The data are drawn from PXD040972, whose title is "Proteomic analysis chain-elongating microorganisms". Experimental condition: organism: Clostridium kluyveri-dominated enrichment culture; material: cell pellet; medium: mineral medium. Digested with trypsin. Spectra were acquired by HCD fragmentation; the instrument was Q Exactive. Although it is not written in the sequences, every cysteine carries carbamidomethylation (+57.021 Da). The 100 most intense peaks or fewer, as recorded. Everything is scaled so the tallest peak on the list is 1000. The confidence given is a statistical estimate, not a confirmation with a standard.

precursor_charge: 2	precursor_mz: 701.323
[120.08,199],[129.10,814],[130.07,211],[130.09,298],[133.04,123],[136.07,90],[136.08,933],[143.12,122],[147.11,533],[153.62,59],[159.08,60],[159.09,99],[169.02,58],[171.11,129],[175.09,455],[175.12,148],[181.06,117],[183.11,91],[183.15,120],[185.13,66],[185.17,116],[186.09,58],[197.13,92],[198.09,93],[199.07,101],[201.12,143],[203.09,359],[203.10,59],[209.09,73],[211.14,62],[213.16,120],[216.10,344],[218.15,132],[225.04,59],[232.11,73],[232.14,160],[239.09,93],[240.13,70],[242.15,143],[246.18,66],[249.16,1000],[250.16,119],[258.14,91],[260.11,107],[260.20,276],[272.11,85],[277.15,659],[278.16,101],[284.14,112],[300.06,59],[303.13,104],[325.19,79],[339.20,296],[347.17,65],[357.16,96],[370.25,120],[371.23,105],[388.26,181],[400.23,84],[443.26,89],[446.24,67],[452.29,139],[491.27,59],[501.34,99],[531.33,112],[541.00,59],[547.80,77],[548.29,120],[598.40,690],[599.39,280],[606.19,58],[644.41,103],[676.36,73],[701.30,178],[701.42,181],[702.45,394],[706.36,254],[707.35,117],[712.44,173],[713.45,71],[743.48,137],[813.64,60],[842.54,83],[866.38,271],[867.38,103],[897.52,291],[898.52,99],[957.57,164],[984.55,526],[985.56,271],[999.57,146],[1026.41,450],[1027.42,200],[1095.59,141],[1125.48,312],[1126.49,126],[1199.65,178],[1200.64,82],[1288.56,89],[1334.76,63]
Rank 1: IYVCCGTGCIAK (prob. 99%)
Molecular formula: C58H96N16O18S3 | Calculated monoisotopic mass: 1400.6251 Da | Intensity explained: 40% | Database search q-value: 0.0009
Assignments: y1 at 147.11 | y2 at 218.15 | y4 at 491.27 | y5 at 548.29 | y7 at 706.36 | y8 at 866.38 | y9 at 1026.41 | y10 at 1125.48 | y11 at 1288.56 | b2 at 277.15 | y1-H2O at 129.10 | y1-NH3 at 130.09 | y2-NH3 at 201.12 | a2 at 249.16 | GTG-H2O internal at 198.09 | GTG internal at 216.10 | Imm-C(cam) at 133.04 | Imm-Y at 136.08 | a2 13C at 250.16 | b2 13C at 278.16 | y8 13C at 867.38 | y9 13C at 1027.42 | y10 13C at 1126.49